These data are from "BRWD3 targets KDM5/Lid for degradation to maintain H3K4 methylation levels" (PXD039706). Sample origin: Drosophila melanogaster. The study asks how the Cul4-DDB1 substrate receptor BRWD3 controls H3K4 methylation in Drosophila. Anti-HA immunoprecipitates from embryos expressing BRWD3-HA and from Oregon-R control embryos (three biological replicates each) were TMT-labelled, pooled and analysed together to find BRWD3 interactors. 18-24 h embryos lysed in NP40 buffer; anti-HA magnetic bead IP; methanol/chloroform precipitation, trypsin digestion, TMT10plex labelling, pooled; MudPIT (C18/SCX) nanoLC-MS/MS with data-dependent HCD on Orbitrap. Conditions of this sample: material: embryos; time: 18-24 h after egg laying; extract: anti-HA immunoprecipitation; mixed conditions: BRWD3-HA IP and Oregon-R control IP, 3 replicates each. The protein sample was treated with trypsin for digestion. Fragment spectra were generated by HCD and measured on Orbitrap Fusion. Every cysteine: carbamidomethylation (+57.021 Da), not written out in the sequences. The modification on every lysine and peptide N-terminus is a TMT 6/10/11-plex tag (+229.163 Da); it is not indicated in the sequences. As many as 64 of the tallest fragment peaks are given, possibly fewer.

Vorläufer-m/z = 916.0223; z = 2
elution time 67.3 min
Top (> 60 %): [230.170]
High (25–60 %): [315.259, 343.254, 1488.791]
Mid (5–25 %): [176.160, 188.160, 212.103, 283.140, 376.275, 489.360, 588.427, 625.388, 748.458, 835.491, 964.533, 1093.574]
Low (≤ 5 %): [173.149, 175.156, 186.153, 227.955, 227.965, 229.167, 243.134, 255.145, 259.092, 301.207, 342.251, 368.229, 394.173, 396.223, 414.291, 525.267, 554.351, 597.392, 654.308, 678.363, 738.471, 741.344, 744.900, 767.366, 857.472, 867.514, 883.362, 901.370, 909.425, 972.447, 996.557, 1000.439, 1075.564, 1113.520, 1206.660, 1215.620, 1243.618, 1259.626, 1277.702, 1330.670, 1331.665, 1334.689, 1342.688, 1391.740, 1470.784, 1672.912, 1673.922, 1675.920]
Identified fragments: y1 = 376.275, y2 = 489.360, y3 = 588.427, y4 = 748.458, y5 = 835.491, y6 = 964.533, y7 = 1093.574, y8 = 1206.660, y9 = 1277.702, y11 = 1391.740, y12 = 1488.791, y12++ = 744.900, b1 = 343.254, b4 = 554.351, b5 = 625.388, b6 = 738.471, b7 = 867.514, b8 = 996.557, b10 = 1243.618, b11 = 1342.688, y7-H2O = 1075.564, y12-H2O = 1470.784, a1 = 315.259, a5 = 597.392, a10 = 1215.620, internal PGG = 212.103, internal IE = 243.134, internal EE = 259.092, internal PGGA = 283.140, internal PGGAI = 396.223, internal PGGAIE = 525.267, tag ion = 230.170
Possible sequences:
1. IPGGAIEESCVLK, probability 99%
PTMs: only the fixed ones
Elemental formula: C75[13C]8H141N17[15N]2O24S
Precursor mass error: -1.4 ppm
From protein: T-complex protein 1 subunit gamma (CCT3, P48605)
Order taken from the database: none